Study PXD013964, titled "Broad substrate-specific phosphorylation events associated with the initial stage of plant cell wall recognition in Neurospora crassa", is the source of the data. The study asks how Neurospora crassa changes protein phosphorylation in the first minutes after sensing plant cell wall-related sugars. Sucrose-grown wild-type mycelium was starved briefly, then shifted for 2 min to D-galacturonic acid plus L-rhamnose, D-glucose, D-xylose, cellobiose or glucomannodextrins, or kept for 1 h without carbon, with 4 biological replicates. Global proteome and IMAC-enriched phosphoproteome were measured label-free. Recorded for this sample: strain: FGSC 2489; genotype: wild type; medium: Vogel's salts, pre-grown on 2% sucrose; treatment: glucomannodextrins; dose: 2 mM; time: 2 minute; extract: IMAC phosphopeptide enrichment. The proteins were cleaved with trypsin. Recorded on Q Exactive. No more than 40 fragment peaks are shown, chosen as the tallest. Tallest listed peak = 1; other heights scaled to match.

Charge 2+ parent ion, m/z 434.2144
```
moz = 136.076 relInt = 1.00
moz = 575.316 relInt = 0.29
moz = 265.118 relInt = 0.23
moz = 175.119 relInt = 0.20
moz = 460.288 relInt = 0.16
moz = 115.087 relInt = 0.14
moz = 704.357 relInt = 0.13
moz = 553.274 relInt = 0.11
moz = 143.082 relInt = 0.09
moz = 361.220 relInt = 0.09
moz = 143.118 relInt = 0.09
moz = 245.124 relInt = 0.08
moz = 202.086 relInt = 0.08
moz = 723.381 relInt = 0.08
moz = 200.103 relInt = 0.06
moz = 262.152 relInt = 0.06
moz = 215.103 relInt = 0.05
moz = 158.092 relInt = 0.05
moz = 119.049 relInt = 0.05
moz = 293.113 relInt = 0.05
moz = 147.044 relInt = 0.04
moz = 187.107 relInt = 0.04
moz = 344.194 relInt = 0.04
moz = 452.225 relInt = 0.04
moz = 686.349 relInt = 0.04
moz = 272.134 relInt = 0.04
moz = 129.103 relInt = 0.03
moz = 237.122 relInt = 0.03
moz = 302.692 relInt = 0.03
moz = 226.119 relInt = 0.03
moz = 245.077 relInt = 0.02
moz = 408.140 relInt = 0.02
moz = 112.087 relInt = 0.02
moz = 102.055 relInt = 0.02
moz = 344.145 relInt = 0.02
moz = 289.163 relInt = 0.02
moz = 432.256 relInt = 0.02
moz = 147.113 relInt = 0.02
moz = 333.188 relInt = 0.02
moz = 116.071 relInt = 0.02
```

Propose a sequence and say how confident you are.
YEDVVSR
Certainty: 0.99

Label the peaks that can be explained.
102.055: immonium E | 112.087: immonium R-17 | 136.076: immonium Y | 158.092: y(1)-17 | 175.119: y(1) | 187.107: VS internal | 215.103: DV internal | 245.077: ED internal | 245.124: y(2)-17 | 262.152: y(2) | 265.118: a(2) | 293.113: b(2) | 344.145: EDV internal | 344.194: y(3)-17 | 361.220: y(3) | 408.140: b(3) | 460.288: y(4) | 575.316: y(5) | 686.349: y(6)-18 | 704.357: y(6)